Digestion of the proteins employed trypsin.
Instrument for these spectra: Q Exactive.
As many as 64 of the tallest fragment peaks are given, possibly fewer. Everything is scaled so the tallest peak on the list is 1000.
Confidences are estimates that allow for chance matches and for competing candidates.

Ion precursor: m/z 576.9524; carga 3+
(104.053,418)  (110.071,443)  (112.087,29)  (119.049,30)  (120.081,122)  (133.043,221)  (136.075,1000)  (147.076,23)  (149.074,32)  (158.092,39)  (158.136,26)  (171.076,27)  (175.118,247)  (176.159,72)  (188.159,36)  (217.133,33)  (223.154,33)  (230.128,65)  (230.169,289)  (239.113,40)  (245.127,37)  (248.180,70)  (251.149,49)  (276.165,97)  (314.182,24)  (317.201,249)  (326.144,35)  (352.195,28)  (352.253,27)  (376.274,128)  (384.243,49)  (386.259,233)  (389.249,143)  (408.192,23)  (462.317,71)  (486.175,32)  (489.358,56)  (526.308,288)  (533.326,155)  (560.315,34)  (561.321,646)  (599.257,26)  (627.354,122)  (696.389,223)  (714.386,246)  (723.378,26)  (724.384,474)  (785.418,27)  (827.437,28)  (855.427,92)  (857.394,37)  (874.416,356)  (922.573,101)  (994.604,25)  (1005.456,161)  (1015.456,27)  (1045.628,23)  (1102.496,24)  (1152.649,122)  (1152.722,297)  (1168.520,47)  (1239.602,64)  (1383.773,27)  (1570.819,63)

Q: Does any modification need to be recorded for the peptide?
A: Yes; a TMT 6/10/11-plex tag on the N-terminus and carbamidomethylation on C6.

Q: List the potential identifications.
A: [+229.1629]-SPFYMC[+57.0215]STHLTR (near certain)

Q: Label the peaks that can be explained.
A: 136.08: imm. Y, 561.32: b3, 724.38: b4, 110.07: imm. H, 104.05: imm. M, 874.42: y7, 230.17: cleaved tag, 526.31: y4, 317.20: b1, 175.12: y1, 714.39: y6, 386.26: a2, 696.39: a4, 133.04: imm. C(cam), 1005.46: y8, 533.33: a3, 389.25: y3, 627.35: y5, 120.08: imm. F, 276.17: y2, 855.43: b5, 251.15: internal HL, 1168.52: y9, 239.11: internal TH, 158.09: y1-NH3, 245.13: internal PF, 857.39: y7-NH3, 326.14: internal STH, 217.13: internal PF-CO, 223.15: internal HL-CO, 486.18: internal C[+57.0215]STH, 112.09: imm. R-NH3, 352.20: internal THL, 1015.46: b6, 314.18: y5^2, 408.19: internal PFY